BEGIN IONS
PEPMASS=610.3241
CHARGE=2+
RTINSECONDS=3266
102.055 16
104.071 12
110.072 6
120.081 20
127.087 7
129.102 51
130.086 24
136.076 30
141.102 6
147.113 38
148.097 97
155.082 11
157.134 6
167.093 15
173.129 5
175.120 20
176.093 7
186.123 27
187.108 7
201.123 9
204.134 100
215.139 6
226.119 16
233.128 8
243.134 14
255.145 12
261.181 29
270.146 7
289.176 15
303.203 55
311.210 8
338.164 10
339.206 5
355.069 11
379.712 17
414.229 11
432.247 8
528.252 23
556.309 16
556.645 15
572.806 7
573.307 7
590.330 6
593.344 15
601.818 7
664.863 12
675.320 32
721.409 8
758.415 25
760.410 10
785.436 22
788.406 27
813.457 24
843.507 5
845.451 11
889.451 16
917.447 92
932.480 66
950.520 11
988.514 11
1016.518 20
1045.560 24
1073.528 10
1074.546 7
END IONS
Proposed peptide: RANE[Carbamidomethyl]FLEVGK [very low, 35%]; or [Carbamidomethyl]-RANEFLEVGK [very low, 30%]; or something else [very low, 35%]
The site of the modification is ambiguous.
Precursor neutral mass: 1218.634 Da
Fragment matches (best match): y1 +K = 147.113 | y2 +G = 204.134 | y3 +V = 303.203 | y4 +E = 432.247 | b4 = 528.252 | b5 +F = 675.320 | b5++ = 338.164 | b6 +L = 788.406 | b7 +E = 917.447 | b8 +V = 1016.518 | b9 +G = 1073.528 | y1-H2O = 129.102 | y1-NH3 = 130.086 | y2-H2O = 186.123 | y2-NH3 = 187.108 | a6 = 760.410 | a7 = 889.451 | a8 = 988.514 | precursor-NH3++ = 601.818 | imm E = 102.055 | imm F = 120.081

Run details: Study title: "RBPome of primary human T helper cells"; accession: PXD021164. Origin (species): Homo sapiens. Sample conditions: material: CD4+ T helper cells (TH0 culture); treatment: UV crosslinking; extract: oligo-dT RNA interactome capture eluate, RNase treated. Enzyme used for proteolysis: trypsin. The mass spectrometer used was Q Exactive HF, with HCD as the fragmentation method.